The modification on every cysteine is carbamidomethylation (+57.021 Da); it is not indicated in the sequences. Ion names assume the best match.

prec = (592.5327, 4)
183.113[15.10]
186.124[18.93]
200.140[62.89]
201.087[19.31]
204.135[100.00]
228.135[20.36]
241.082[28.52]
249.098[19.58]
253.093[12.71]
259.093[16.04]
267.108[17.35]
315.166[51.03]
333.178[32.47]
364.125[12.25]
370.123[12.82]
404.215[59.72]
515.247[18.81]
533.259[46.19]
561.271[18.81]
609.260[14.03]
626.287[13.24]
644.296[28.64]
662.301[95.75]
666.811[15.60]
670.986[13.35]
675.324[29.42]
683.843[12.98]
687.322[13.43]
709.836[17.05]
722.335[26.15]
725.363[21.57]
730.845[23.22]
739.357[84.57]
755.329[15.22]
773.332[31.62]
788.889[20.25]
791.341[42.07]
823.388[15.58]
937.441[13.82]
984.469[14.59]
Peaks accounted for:
y2 +GK	204.135
y3 +E	333.178
y4 +A	404.215
y5 +E	533.259
y6 +E	662.301
y7 +E	791.341
y14(2+)	823.388
y16(2+) +DL	937.441
y17(3+) +H	670.986
b2 +NL	228.135
b5 +EHD	609.260
b11(2+)	675.324
b12(2+) +Q	739.357
b13(2+) +V	788.889
y2-18	186.124
y3-18	315.166
y5-18	515.247
y6-18	644.296
y7-18	773.332
b11-17(2+)	666.811
b12-17(2+)	730.845
a2	200.140
internal EA	201.087
internal EE-18	241.082
internal EH-18	249.098
internal HD	253.093
internal EE	259.093
internal EH	267.108
Peptide matches:
  NLEHDLDNLREQVEEEAEGK - 0.99
Elemental formula: C97H155N29O40; Calculated mass: 2366.0986 Da; Mass error: +1.3 ppm; Matched intensity: 83%; Cleavages seen: 13 of 19; Order not fixed by the main ion series: N1-L2, D7-E11, G19-K20

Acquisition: The sample material stems from Drosophila melanogaster. Dissected flight muscle (30 flies per sample) processed with iST kit (trypsin); peptides separated on 25 cm C18 nanoLC column, 100 min gradient; Q Exactive HF, data-dependent top-10 acquisition, label-free. Enzyme: trypsin. How were the spectra acquired? On Q Exactive HF, using HCD.